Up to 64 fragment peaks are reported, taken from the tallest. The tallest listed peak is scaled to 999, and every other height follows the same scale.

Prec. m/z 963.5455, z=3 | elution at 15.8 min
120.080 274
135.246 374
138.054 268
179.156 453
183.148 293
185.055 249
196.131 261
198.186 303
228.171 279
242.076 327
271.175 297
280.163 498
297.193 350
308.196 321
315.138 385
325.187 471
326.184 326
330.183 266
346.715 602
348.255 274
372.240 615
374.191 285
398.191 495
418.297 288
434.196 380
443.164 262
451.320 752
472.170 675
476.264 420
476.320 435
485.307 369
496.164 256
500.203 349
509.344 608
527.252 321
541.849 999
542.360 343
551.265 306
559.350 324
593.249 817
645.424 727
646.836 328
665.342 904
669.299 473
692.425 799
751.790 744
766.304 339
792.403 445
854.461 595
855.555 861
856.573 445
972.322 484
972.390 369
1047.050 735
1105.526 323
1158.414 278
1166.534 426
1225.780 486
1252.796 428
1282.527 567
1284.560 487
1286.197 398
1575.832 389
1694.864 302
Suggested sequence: [TMTpro]-LNLPINIIGLAPLC[Carbamidomethyl]ENM[Oxidation]PSGK[TMTpro], fairly high
PTMs: a TMTpro tag on the N-terminus, carbamidomethylation on C14, oxidation on M17 and a TMTpro tag on K21; Error: -0.5 ppm; Explained intensity: 16%; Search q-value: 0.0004; Species: Homo sapiens; Neutral mass: 2887.615 Da; Stretches of unproven order: N2-L3, P4-I5, N6-G9, L10-M17, P18-G20
Peak annotations:
- y_4²⁺, 346.72
- b_1, 418.30
- y_1, 451.32
- b_3, 645.42
- y_4, 692.43
- b_5, 855.56
- b_9, 1252.80

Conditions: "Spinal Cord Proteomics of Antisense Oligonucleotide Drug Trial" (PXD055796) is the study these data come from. The sample material stems from Homo sapiens. Experimental condition: run type: fraction series; material: spinal cord tissue; extract: high-pH reversed-phase peptide fraction; fraction: 54. Digestion was done with trypsin. Setup: Orbitrap Astral, HCD.